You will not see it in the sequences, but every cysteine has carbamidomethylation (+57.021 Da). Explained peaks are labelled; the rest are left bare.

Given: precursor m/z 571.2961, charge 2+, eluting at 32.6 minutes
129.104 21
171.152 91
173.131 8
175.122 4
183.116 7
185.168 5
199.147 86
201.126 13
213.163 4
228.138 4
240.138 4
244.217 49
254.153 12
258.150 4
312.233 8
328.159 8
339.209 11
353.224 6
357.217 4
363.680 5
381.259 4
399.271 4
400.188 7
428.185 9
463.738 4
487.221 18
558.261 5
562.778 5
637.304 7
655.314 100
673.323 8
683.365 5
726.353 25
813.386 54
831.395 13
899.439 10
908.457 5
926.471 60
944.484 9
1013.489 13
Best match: no peptide assigned
Observed mass: 1140.578 Da

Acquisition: The protease used was trypsin. Run on Q Exactive HF-X, fragmented with HCD.